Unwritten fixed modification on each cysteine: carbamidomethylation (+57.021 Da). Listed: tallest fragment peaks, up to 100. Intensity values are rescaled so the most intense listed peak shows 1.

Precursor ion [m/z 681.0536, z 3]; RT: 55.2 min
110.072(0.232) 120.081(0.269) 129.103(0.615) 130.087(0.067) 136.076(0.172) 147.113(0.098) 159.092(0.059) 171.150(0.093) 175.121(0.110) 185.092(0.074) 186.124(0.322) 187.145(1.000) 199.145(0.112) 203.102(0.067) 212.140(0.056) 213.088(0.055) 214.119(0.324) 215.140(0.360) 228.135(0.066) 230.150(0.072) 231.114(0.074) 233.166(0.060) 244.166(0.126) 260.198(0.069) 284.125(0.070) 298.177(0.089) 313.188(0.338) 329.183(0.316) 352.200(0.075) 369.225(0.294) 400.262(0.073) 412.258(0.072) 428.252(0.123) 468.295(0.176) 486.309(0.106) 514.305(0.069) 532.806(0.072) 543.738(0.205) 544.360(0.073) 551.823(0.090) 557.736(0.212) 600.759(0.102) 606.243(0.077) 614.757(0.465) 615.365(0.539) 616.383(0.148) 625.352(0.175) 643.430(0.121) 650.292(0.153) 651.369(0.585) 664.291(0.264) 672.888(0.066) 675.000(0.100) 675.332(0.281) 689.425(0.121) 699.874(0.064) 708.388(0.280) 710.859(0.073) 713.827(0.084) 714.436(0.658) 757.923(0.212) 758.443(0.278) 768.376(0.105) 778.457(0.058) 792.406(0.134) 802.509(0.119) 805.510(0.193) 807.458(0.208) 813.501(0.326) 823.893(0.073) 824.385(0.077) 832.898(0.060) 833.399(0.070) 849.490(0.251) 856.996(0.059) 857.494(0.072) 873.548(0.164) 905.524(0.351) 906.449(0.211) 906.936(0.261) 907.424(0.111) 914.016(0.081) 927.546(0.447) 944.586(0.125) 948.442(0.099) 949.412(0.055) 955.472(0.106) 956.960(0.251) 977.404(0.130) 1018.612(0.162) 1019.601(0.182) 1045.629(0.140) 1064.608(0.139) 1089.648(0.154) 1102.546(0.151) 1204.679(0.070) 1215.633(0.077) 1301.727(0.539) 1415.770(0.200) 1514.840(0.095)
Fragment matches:
| m/z | ion |
|---|---|
| 175.121 | y1 +R |
| 544.360 | y4 +QIK |
| 643.430 | y5 +V |
| 905.524 | y7 +FD |
| 1018.612 | y8 +L |
| 1089.648 | y9 +A |
| 1204.679 | y10 +D |
| 1301.727 | y11 +P |
| 651.369 | y11^2 |
| 1415.770 | y12 +N |
| 708.388 | y12^2 |
| 1514.840 | y13 +V |
| 757.923 | y13^2 |
| 807.458 | y14^2 +V |
| 856.996 | y15^2 +V |
| 914.016 | y16^2 +N |
| 215.140 | b2 +TL |
| 329.183 | b3 +N |
| 428.252 | b4 +V |
| 699.874 | y12-NH3^2 |
| 187.145 | a2 |
| 284.125 | int(PDA) |
| 313.188 | int(NVV) |
| 412.258 | int(NVVV) |
| 120.081 | immonium F |
| 857.494 | y15^2 iso1 |
Peptide call: TLNVVVNPDALFDVQIKR, probability 99%
Molecular formula: C92H153N25O27; Calculated monoisotopic mass: 2040.1368 Da; Precursor mass error: +1.1 ppm; Observed mass: 2040.139 Da; Order not fixed by the main ion series: T1-L2, F12-D13, Q15-K17
Likely also present: YRPLFDYFLK, 2+, precursor 681.37. Ions: y1 147.113, y2 260.198, b6 792.406, b7 955.472, b8 1102.546, b9 1215.633

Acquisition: The digesting enzyme was trypsin. Fragmentation by HCD; spectra measured on Orbitrap Fusion Lumos.